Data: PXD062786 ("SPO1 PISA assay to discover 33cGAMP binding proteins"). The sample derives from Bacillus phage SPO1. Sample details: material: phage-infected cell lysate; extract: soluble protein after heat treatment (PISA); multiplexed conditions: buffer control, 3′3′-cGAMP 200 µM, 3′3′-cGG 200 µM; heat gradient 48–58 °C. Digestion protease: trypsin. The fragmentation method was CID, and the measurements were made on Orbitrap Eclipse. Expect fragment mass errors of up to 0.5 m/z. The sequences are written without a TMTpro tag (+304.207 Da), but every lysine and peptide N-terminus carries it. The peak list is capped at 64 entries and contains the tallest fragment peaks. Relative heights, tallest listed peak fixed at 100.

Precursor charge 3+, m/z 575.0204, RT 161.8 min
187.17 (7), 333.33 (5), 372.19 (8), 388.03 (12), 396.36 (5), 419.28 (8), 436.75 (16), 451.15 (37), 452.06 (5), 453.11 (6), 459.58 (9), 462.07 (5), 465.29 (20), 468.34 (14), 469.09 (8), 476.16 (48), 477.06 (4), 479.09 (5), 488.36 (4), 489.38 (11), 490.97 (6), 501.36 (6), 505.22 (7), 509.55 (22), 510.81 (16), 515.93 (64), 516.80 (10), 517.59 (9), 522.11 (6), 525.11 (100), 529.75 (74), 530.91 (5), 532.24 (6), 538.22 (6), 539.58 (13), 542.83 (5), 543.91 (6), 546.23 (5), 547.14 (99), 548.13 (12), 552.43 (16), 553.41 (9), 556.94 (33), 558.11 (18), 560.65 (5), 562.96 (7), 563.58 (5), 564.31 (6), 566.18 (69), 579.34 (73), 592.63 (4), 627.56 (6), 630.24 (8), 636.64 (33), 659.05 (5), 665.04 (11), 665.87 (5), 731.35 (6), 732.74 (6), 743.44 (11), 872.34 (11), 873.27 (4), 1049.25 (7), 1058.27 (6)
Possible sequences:
1. VLLLEGEVDK	confident, 99%
Formula: C66[13C]14H137N13[15N]4O23
Monoisotopic mass: 1722.0424 Da
Cleavages seen: 7 of 9
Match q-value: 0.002
Measured neutral mass: 1722.039 Da
Specificity: one end was not made by the enzyme
Stretches of unproven order: V1-L3
Peak annotations:
  547.14 y7++
  529.75 b7++
  579.34 b8++
  566.18 y2
  451.15 y1
  636.64 b9++
  465.29 b6++
  436.75 b5++
  743.44 b4
  872.34 b5
  372.19 b4++
  630.24 b3
  452.06 y1 isotope
  873.27 b5 isotope